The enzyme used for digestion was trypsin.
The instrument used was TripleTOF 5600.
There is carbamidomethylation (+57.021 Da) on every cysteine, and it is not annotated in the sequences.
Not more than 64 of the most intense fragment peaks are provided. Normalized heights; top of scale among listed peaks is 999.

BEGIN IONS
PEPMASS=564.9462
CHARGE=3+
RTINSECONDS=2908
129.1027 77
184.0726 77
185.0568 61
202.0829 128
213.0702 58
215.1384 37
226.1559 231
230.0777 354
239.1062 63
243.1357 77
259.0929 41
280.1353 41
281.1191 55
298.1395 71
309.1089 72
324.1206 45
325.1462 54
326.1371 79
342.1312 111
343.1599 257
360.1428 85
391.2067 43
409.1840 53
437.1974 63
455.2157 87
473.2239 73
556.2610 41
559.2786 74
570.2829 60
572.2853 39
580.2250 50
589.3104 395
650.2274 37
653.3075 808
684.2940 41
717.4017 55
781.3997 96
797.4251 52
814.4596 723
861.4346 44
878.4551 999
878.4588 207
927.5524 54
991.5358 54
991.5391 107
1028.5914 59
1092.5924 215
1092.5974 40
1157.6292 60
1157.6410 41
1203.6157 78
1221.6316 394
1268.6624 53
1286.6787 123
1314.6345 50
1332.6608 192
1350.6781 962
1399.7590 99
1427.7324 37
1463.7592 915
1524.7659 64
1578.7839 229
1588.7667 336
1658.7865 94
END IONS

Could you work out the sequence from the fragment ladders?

Given a precursor m/z of 564.9462 and a charge of 3+, the neutral mass equals 1691.817 Da.

y ladder as read from the C-terminus, with water plus a proton (19.018) as the base:
y 556.2610: +537.2432 = an open gap
y 653.3075: +97.0465 = P
y 781.3997: +128.0922 = K
y 878.4551: +97.0554 = P
y 991.5391: +113.0840 = L/I
y 1092.5924: +101.0533 = T
y 1221.6316: +129.0392 = E
y 1350.6781: +129.0465 = E
y 1463.7592: +113.0811 = L/I
y 1578.7839: +115.0247 = D
Last y ion to MH+: 114.04 = N

b series, read from the N-terminus, beginning at a proton (1.007):
b2 230.0777: +229.0704 = possibly D + N (order not shown)
b3 343.1599: +113.0822 = L/I

Putting the steps together: NDLEETLPKP<537.2432>. This is not a full sequence. L stands for leucine or isoleucine, which have the same mass.

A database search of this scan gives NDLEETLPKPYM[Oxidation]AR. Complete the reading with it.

537.2432: YM[Oxidation]AR, 537.237 by calculation
Calculated mass 1691.819 Da; observed 1691.817 Da.

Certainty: 99%
Assignments: y7 (878.4551), y11 (1350.6781), y12 (1463.7592), y5 (653.3075), y7-CH4SO (814.4596), y5-CH4SO (589.3104), y10 (1221.6316), b2 (230.0777), b3 (343.1599), internal PK (226.1559), y13 (1578.7839), y9 (1092.5924), y11-H2O (1332.6608), a2 (202.0829), y11-CH4SO (1286.6787), internal EET-H2O (342.1312), y8 (991.5391), y12-CH4SO (1399.7590), y6 (781.3997), internal EET (360.1428), b3-NH3 (326.1371), y10-H2O (1203.6157), internal LE (243.1357), p-NH3 3+ (559.2786), internal LEET (473.2239), y10-CH4SO (1157.6292), y9-CH4SO (1028.5914), y6-CH4SO (717.4017), b3-H2O (325.1462), y7-NH3 (861.4346), y6 2+ (391.2067), internal EE (259.0929), y4 (556.2610), internal TL (215.1384)